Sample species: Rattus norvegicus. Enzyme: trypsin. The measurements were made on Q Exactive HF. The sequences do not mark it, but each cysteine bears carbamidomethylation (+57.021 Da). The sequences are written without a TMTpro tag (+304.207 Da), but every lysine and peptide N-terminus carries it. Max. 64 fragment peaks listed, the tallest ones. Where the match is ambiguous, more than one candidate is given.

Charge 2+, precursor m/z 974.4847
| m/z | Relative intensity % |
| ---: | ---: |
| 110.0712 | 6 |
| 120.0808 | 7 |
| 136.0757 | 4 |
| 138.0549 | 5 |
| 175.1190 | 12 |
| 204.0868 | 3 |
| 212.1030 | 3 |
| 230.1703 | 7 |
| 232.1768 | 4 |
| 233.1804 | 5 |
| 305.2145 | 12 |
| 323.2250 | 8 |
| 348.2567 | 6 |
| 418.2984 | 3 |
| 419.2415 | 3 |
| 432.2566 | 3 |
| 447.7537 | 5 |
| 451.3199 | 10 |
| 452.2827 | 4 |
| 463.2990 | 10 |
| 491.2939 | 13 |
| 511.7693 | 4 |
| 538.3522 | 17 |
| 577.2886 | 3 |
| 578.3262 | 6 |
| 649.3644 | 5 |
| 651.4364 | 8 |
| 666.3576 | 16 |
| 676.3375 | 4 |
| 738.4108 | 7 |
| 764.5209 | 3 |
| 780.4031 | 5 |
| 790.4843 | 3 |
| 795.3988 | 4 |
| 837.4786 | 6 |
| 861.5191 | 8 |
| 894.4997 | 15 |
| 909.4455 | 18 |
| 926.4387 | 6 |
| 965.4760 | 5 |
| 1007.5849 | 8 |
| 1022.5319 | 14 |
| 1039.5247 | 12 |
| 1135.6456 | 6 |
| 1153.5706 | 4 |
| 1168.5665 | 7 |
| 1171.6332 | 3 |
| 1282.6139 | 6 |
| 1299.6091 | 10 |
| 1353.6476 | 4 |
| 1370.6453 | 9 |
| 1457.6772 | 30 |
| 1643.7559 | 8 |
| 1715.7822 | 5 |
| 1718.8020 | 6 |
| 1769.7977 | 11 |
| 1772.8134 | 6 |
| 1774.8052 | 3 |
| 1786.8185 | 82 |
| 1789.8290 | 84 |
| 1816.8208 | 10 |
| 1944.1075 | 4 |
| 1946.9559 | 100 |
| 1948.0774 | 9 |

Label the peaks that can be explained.
136.0757 imm(Y), 175.1190 y1, 305.2145 whole tag, 432.2566 y4, 463.2990 a1, 491.2939 b1, 578.3262 b2, 649.3644 b3, 666.3576 y6, 780.4031 b4, 795.3988 y7, 909.4455 b5, 926.4387 y8, 965.4760 prec-H2O(2+), 1022.5319 b6, 1039.5247 y9, 1153.5706 b7, 1168.5665 y10, 1282.6139 b8, 1299.6091 y11, 1353.6476 b9, 1370.6453 y12, 1457.6772 y13

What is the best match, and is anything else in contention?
{"WSAMEIMEAYSVAR": "high"}